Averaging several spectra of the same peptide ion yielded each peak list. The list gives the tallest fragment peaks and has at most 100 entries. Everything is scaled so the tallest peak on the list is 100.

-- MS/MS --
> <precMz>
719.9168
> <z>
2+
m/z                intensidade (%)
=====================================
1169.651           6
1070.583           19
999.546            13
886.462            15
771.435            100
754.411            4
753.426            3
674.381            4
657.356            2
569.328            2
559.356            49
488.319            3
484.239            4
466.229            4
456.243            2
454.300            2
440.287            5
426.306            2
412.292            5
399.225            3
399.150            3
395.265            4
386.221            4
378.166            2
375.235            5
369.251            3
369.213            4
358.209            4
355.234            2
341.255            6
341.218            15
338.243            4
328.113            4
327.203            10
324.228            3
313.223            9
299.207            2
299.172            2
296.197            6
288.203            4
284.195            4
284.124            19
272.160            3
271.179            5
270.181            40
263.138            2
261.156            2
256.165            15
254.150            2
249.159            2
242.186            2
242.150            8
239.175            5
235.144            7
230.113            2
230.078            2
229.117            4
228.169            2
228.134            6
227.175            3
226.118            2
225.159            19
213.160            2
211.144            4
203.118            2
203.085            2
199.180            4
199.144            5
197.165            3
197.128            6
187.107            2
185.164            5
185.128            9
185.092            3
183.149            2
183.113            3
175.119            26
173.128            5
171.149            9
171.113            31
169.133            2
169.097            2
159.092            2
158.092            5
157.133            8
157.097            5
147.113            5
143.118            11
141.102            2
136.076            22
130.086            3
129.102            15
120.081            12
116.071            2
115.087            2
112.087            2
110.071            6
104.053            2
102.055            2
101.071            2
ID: LGVVALDPDALSIR
Confidence: very high, 99%
Competing matches: none close
Modifications: none; Theoretical neutral mass: 1437.8191 Da; Backbone bonds with an ion: 12 of 13
Peak annotations:
  771.435 y7
  559.356 y5
  270.181 b3
  171.113 b2
  175.119 y1
  284.124 internal PDA
  1070.583 y10
  886.462 y8
  129.102 internal GV-CO
  256.165 internal GVV
  999.546 y9
  143.118 a2
  327.203 internal GVVA
  185.128 internal AL
  171.149 internal VV-CO
  157.133 internal AL-CO
  341.255 a4
  1169.651 y11
  199.144 internal VV
  375.235 y3
  412.292 a5
  271.179 y2-NH3
  158.092 y1-NH3
  157.097 internal GV
  440.287 b5
  358.209 y3-NH3
  284.195 internal VAL
  229.117 internal LD
  674.381 y6
  386.221 y7^2
  288.203 y2
  328.113 internal DPD
  484.239 internal PDALS
  754.411 y7-NH3
  399.150 internal DPDA
  488.319 y4
  369.251 b4
  399.225 internal VALD
  753.426 y7-H2O
  272.160 internal ALS
  242.186 a3
  254.150 internal ALS-H2O
  112.087 imm(R-NH3)
  657.356 y6-NH3

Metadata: Species of origin: Escherichia coli. Fragmentation: HCD.